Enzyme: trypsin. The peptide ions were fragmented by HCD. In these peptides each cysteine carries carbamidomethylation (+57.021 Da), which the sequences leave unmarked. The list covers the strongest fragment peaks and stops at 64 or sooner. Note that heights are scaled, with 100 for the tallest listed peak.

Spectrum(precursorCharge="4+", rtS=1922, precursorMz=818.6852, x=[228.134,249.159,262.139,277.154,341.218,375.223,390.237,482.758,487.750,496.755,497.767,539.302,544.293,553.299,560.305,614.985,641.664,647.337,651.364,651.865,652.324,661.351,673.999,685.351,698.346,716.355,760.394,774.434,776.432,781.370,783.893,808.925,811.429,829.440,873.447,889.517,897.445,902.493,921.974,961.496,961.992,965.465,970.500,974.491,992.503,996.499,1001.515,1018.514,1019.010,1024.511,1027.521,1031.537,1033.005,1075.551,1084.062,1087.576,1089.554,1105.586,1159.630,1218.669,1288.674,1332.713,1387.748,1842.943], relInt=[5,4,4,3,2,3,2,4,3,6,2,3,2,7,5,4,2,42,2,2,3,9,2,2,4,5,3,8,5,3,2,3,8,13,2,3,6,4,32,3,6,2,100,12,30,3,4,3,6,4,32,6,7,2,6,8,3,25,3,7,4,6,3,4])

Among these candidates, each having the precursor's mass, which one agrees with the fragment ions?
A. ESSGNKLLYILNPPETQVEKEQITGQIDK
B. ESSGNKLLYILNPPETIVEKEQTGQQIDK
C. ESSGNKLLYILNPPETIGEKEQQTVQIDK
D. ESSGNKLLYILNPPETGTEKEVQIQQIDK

A
Per candidate, the matched b and y ions number 28 for A, 21 for B, 20 for C and 20 for D.

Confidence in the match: 99%
Peak annotations: internal LN at 228.13, internal LY-CO at 249.16, y2 at 262.14, internal LY at 277.15, internal ILN at 341.22, y3 at 375.22, internal LLY at 390.24, b9-H2O^2 at 487.75, b9^2 at 496.76, b10-H2O^2 at 544.29, b10^2 at 553.30, y5 at 560.31, y16^3 at 614.99, y17^3 at 647.34, y6 at 661.35, y18^3 at 685.35, b7-H2O at 698.35, b7 at 716.36, y7 at 774.43, y14^2 at 808.93, b8-H2O at 811.43, b8 at 829.44, y15^2 at 873.45, y8 at 902.49, y16^2 at 921.97, y17-H2O^2 at 961.50, y17-NH3^2 at 961.99, y17^2 at 970.50, b9-H2O at 974.49, b9 at 992.50, y18-H2O^2 at 1018.51, y18-NH3^2 at 1019.01, y18^2 at 1027.52, y9 at 1031.54, y19-NH3^2 at 1075.55, y19^2 at 1084.06, b10-H2O at 1087.58, b10 at 1105.59, y10 at 1159.63, b11 at 1218.67, y11 at 1288.67, b12 at 1332.71, y12 at 1387.75, y16 at 1842.94